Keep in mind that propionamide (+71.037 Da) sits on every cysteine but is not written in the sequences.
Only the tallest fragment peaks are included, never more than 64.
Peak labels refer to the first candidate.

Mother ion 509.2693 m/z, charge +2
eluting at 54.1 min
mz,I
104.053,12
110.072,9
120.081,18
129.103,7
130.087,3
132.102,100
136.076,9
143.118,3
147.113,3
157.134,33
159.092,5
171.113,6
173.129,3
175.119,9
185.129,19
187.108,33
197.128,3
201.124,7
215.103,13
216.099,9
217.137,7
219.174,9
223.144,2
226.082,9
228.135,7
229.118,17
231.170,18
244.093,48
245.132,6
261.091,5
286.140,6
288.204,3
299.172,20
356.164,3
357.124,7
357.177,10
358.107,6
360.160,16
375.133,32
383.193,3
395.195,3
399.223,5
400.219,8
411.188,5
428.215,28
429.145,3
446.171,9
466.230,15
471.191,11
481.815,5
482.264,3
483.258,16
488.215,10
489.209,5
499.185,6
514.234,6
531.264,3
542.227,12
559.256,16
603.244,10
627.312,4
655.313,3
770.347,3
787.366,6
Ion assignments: y1 (132.10), y2 (231.17), b2 (185.13), b3 (299.17), b4 (428.22), b5 (559.26), b7 (787.37), b4-NH3 (411.19), b5-NH3 (542.23), b6-NH3 (655.31), b7-NH3 (770.35), a2 (157.13), a4 (400.22), a5 (531.26), NEM-H2O internal (357.12), LNE internal (357.18), MLD internal (360.16), NEM internal (375.13), LNEM internal (488.22), immonium M (104.05)
Sequence: ALNEMLDVL
Confidence: 0.99
Other candidates: none found
Mods: none; Formula: C44H76N10O15S; Calculated monoisotopic mass: 1016.5212 Da; Mass error: +2.8 ppm; Cleavages seen: 6 of 8; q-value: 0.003; Neutral mass: 1016.524 Da; Residues whose order the peaks leave open: A1-L2, L6-D7

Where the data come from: Cleaved with trypsin. Which instrument? Q Exactive.